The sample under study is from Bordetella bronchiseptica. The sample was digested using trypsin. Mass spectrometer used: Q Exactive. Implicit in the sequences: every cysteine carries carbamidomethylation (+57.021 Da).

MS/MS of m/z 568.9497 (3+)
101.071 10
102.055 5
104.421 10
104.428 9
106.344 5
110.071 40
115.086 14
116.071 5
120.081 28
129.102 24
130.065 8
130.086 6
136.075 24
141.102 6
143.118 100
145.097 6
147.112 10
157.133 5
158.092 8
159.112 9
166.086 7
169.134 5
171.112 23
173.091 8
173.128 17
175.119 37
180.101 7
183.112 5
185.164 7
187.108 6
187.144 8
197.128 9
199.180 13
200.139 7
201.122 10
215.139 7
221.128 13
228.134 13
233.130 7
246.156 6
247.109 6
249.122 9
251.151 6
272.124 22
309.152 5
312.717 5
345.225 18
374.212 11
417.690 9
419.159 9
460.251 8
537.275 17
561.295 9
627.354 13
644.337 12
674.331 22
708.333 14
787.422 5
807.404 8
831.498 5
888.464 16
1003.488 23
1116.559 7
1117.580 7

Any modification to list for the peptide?
Yes, it bears oxidation on M6.

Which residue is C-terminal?
Arginine [R].

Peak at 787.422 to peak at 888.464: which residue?
A gap of 101.042 fits threonine (T), residue mass 101.048.

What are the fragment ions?
175.119: y1, 246.156: y2, 374.212: y3, 537.275: y4, 674.331: y5, 787.422: y6, 888.464: y7, 1003.488: y8, 1116.559: y9, 171.112: b2, 228.134: b3, 158.092: y1-17, 143.118: a2, 200.139: a3, 187.144: internal-TI-28, 197.128: internal-TI-18, 215.139: internal-TI, 247.109: internal-VM[+15.9949], 251.151: internal-IH, 272.124: internal-VGD, 419.159: internal-GDVM[+15.9949], 101.071: immonium Q, 110.071: immonium H, 136.075: immonium Y

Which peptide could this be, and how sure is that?
AVGDVM[+15.9949]IDTIHYQAR
Estimated confidence: secure

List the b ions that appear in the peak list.
b2 and b3.

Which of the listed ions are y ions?
y1, y2, y3, y4, y5, y6, y7, y8 and y9.